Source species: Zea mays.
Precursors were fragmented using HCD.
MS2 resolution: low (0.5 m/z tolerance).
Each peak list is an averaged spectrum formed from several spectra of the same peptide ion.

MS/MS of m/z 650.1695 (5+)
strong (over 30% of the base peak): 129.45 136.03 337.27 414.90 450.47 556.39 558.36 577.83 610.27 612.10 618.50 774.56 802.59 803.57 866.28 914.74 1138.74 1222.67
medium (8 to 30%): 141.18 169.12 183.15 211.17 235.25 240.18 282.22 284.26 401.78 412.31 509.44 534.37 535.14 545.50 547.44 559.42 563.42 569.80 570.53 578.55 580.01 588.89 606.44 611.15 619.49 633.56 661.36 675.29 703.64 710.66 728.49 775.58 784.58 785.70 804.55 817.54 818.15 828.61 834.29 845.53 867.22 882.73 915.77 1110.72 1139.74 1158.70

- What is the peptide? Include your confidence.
  PAAPRPLVPPAAPLAPPPSVKPPAEPRPSM[Oxidation]PK (very strong, 99%)

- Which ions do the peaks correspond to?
  828.61 y7
414.90 y7++
563.42 y10++
1222.67 y11
612.10 y11++
817.54 y15++
866.28 y16++
577.83 y16+++
914.74 y17++
610.27 y17+++
169.12 b2
240.18 b3
337.27 b4
703.64 b7
802.59 b8
401.78 b8++
450.47 b9++
534.37 b11++
1138.74 b12
569.80 b12++
618.50 b13++
710.66 b15++
784.58 b8-H2O
141.18 a2
803.57 b8 iso1
1139.74 b12 iso1

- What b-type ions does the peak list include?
  b2, b3, b4, b7, b8, b9, b11, b12, b13 and b15.

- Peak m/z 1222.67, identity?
  m/z 1222.67 is labelled y11, which refers to the last 11 residues (PPAEPRPSMPK), charge 1+.

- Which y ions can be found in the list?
  y7, y10, y11, y15, y16 and y17.